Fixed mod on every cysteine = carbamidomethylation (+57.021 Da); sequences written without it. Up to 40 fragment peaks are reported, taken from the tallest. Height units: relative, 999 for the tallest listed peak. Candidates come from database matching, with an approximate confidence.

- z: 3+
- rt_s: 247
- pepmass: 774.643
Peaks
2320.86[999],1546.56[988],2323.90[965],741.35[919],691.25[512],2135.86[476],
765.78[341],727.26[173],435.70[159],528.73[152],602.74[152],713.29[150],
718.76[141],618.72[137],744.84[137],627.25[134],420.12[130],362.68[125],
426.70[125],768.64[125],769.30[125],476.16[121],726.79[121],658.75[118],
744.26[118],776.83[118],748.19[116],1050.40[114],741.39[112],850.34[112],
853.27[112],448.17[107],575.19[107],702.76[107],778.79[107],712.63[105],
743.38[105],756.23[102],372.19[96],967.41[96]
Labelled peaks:
426.70: y8-H2O^2
435.70: y8^2
448.17: a5
476.16: b5
528.73: y10^2
691.25: b13^2
712.63: y20^3
741.35: y7
768.64: p-H2O^3
967.41: y18^2
1050.40: b10
2135.86: y20
Shortlist:
* DASDSEDDKSESDAEPGTDSHK | fairly confident
PTMs: none
Formula: C89H136N26O47
Intensity explained: 33%
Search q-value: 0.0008
Neutral mass: 2320.907 Da
Order not shown by the fragments: D1-A2, S3-D4, E6-S10, E11-S12, P16-K22

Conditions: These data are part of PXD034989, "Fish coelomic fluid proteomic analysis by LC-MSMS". Conditions of this sample: organism: Oncorhynchus mykiss. The proteins were cleaved with trypsin. The data come from timsTOF Pro.